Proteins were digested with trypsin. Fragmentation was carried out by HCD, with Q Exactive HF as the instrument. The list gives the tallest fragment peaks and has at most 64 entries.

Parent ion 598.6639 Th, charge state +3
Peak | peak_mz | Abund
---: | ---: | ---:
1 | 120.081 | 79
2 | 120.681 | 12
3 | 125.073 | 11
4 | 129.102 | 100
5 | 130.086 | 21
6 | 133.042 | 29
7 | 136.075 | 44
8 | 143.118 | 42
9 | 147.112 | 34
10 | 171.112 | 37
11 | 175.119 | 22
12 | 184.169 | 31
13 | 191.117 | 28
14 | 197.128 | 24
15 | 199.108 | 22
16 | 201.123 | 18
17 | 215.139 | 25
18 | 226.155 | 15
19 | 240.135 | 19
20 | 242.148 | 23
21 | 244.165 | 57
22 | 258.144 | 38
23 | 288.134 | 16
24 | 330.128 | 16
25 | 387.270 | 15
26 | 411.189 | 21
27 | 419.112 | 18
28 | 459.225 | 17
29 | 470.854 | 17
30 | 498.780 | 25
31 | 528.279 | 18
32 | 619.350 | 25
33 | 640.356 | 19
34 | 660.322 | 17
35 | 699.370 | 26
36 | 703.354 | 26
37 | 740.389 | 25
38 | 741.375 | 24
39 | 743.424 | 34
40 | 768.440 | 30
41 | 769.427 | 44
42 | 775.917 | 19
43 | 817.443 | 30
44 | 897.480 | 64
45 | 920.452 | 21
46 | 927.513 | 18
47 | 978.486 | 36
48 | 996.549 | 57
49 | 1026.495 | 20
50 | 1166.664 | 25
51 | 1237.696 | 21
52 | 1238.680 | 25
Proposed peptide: KEEAVAAVVEARPEAPK
Certainty: 0.99
Mods: none | Elemental formula: C78H132N22O26 | Theoretical neutral mass: 1792.9683 Da | Precursor error: +0.9 ppm | Matched intensity: 43% | Cleavages seen: 10 of 16 | Observed mass: 1792.970 Da | Stretches of unproven order: K1-E2, E3-V5, A11-E14
Ions assigned:
129.102 → y1-H2O
130.086 → y1-NH3
147.112 → y1
226.155 → y2-H2O
240.135 → b2-H2O
242.148 → int(AVA)
244.165 → y2
258.144 → b2
330.128 → int(EEA)
498.780 → y9²⁺
619.350 → y12²⁺
699.370 → b7
740.389 → b14²⁺
768.440 → y7
775.917 → b15²⁺
897.480 → y8
996.549 → y9
1166.664 → y11
1237.696 → y12